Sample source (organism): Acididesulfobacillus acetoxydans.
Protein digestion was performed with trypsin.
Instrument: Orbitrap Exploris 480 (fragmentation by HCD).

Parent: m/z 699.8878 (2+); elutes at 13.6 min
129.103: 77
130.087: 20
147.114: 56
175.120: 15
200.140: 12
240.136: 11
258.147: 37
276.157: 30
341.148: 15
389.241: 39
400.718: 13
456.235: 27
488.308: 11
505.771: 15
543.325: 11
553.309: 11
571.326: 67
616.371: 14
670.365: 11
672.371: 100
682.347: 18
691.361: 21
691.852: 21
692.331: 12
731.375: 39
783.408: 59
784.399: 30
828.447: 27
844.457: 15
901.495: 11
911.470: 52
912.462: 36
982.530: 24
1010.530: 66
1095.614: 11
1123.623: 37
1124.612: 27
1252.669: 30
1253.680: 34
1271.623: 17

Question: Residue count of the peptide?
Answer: Its length is 12 residues.

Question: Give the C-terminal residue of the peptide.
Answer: Lysine, written K.

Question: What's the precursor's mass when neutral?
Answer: Using (m/z − 1.00728) × 2, the mass is 1397.761 Da.

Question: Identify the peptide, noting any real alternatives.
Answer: VRESVPDQVLEK
Conf.: 0.99
Other possibilities: none found

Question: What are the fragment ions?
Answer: 147.114 [y1] | 276.157 [y2] | 389.241 [y3] | 488.308 [y4] | 616.371 [y5] | 828.447 [y7] | 571.326 [b5] | 783.408 [b7] | 911.470 [b8] | 456.235 [b8^2] | 1010.530 [b9] | 505.771 [b9^2] | 1123.623 [b10] | 1252.669 [b11] | 129.103 [y1-H2O] | 130.087 [y1-NH3] | 258.147 [y2-H2O] | 553.309 [b5-H2O] | 543.325 [a5] | 691.361 [precursor-NH3^2] | 341.148 [internal PDQ] | 682.347 [internal PDQVLE] | 1253.680 [b11+i]

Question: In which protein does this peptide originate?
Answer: histidine kinase (DEACI_0998, A0A8S0Y274), residues 161 to 172.

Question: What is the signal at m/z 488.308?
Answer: The ion at m/z 488.308 is y4, corresponding to the last 4 residues (VLEK), charge 1+.

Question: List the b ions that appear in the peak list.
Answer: b5, b7, b8, b9, b10 and b11.